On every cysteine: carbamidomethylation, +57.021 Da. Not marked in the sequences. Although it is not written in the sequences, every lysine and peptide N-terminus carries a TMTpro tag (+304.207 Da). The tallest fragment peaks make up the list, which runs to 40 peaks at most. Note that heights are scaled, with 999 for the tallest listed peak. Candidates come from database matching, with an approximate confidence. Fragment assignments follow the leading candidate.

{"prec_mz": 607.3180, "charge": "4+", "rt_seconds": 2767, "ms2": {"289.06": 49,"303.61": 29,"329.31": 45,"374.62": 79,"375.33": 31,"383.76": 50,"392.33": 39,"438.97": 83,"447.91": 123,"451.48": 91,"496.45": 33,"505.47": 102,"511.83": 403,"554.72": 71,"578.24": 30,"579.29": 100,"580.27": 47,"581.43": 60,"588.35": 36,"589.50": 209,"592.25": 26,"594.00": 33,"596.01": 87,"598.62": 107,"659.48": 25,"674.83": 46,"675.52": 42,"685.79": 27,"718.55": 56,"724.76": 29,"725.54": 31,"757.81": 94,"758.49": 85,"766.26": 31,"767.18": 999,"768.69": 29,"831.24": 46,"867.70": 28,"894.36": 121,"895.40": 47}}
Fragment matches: 451.48 [y1] | 596.01 [y7^2] | 674.83 [y9^2] | 718.55 [y10^2] | 767.18 [y11^2] | 511.83 [y11^3] | 831.24 [y12^2] | 505.47 [b2] | 894.36 [b5] | 447.91 [b5^2] | 867.70 [b13^2] | 588.35 [b3-18] | 895.40 [b5 13C]
Proposed peptide: EATCQPSGTRPEDIEK (99%)
PTMs: only the fixed ones
Molecular formula: C89[13C]14H170N24[15N]4O36S
Theoretical neutral mass: 2425.2404 Da
Explained intensity: 59%
Species: Mus musculus
Measured neutral mass: 2425.243 Da
Residues whose order the peaks leave open: E1-A2, T3-C4, G8-T9, R10-D13, I14-E15

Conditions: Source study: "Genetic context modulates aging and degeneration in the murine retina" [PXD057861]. The sample is from Mus musculus. Conditions of this sample: material: retina; mixed conditions: nine mouse strains at 4, 12 and 18 months, both sexes, plus pooled carrier channel. The proteins underwent trypsin digestion. Instrument: Orbitrap Eclipse; fragmentation: CID. MS2 resolution: low (0.5 m/z tolerance).